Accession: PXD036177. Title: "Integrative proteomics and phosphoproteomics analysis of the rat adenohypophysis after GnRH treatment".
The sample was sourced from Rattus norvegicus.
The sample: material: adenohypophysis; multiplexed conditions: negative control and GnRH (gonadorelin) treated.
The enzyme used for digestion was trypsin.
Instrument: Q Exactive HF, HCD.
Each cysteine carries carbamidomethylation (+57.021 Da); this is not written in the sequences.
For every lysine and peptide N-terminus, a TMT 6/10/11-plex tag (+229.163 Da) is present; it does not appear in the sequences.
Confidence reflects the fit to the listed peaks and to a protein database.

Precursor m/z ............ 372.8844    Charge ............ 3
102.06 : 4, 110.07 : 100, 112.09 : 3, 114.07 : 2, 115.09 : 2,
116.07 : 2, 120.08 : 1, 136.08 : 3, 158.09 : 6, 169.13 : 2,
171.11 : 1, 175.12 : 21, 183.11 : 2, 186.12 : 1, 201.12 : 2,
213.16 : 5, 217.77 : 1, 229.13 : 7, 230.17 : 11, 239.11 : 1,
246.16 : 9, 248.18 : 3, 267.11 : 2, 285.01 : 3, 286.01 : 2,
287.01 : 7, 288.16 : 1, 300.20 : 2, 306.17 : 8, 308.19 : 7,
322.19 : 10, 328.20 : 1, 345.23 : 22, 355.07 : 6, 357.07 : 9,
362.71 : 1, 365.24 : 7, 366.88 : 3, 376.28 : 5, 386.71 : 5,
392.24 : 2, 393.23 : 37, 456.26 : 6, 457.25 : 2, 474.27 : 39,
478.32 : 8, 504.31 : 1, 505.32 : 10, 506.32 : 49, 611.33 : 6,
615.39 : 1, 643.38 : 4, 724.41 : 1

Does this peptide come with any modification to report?
No, none to report.

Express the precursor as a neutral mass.
Take the m/z, subtract 1.00728, multiply what remains by 3, and you get 1115.631 Da.

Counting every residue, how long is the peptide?
It contains 7 residues.

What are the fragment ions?
175.12 -> y1, 246.16 -> y2, 345.23 -> y3, 474.27 -> y4, 611.33 -> y5, 306.17 -> y5 2+, 724.41 -> y6, 362.71 -> y6 2+, 393.23 -> b1, 506.32 -> b2, 643.38 -> b3, 322.19 -> b3 2+, 386.71 -> b4 2+, 158.09 -> y1-NH3, 229.13 -> y2-NH3, 328.20 -> y3-NH3, 456.26 -> y4-H2O, 365.24 -> a1, 478.32 -> a2, 615.39 -> a3, 366.88 -> p-H2O 3+, 171.11 -> int. VA, 239.11 -> int. HE-CO, 267.11 -> int. HE, 102.06 -> imm E, 110.07 -> imm H, 112.09 -> imm R-NH3, 136.08 -> imm Y, 230.17 -> intact tag

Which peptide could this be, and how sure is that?
YLHEVAR
ID confidence: almost certain